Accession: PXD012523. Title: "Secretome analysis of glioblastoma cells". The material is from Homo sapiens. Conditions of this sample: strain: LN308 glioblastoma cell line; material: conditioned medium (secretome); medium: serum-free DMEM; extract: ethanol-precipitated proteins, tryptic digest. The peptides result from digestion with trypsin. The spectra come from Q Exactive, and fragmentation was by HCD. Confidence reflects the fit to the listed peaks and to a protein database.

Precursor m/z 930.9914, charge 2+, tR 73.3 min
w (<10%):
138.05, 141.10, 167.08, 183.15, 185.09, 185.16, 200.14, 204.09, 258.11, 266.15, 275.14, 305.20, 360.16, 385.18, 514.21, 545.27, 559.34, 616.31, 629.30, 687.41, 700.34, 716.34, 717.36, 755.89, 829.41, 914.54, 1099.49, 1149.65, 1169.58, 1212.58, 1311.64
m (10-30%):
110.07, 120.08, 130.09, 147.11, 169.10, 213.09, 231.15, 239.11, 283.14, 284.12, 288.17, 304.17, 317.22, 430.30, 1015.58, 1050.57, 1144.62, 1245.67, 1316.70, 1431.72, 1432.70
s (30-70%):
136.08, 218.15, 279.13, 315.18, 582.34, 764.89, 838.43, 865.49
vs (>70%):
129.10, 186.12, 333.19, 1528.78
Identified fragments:
  147.11 y1 +K
  218.15 y2 +A
  559.34 y5 +DII
  687.41 y6 +Q
  1015.58 y9 +QSI
  129.10 y1-18
  130.09 y1-17
  200.14 y2-18
  582.34 b5-18
ID: IIMELDMQSIQDIIAK
Confidence in the match: strong
PTMs: none | Formula: C81H141N19O26S2 | Calculated monoisotopic mass: 1859.9737 Da | Matched intensity: 19% | Bond coverage: 5 of 15 | Source protein: ATP-binding cassette sub-family A member 10 (ABCA10, Q8WWZ4) | Position in protein: 511-526